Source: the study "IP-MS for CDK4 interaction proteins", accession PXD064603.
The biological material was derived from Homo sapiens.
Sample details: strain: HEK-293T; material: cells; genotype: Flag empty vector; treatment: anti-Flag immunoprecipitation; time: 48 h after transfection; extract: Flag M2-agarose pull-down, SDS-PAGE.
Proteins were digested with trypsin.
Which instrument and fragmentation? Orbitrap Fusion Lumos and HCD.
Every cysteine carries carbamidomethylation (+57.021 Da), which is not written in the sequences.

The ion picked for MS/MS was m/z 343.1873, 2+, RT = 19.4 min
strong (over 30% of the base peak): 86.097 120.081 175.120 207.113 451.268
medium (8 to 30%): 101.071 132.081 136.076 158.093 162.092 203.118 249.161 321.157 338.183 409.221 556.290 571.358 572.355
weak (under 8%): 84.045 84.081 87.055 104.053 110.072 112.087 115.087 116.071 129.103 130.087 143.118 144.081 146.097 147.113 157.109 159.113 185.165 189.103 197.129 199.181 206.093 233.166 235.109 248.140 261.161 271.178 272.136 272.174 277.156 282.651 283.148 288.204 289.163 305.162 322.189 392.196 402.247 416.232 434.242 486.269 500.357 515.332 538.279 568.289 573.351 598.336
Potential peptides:
- MPPVGGK | speculative
Peak identities: 147.113 is y_1 | 261.161 is y_3 | 129.103 is y_1-H2O | 130.087 is y_1-NH3 | 84.081 is imm. K-NH3 | 104.053 is imm. M